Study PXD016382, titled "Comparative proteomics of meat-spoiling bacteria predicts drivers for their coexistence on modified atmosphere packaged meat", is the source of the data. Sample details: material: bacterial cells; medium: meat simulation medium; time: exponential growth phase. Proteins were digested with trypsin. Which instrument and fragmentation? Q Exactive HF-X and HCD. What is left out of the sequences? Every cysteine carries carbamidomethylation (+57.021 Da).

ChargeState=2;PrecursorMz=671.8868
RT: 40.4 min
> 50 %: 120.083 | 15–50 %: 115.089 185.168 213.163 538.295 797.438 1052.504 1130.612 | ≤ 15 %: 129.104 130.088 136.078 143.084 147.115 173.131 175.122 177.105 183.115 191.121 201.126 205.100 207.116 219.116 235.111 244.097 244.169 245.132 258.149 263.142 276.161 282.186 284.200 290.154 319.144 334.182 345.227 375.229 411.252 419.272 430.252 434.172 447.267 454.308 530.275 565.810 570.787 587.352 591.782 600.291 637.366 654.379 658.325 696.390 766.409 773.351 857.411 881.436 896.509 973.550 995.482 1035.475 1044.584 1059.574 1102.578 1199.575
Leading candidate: LVAYVTGVEHVR
Match probability: 99%
Mods: none
Formula: C61H99N17O17
Precursor error: +13.8 ppm
Explained intensity: 29%
Bond coverage: 7 of 11
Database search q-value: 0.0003
Observed mass: 1341.759 Da
Order taken from the database: L1-V2, G7-E9, H10-V11
Identified fragments: y1 175.122, y3 411.252, y6 696.390, y7 797.438, y8 896.509, y9 1059.574, y10 1130.612, y10++ 565.810, b2 213.163, b3 284.200, b4 447.267, a2 185.168, a4 419.272, internal-VTG 258.149, internal-VAY 334.182, immonium Y 136.078
Probable co-eluting peptide: AAFGNDEVYVEK, 2+, precursor 671.33. Ions: b2 143.084, y1 147.115, y2 276.161, b3 290.154, y3 375.229, y4 538.295, y5 637.366, y6 766.409, y7 881.436, y8 995.482, y9 1052.504, y10 1199.575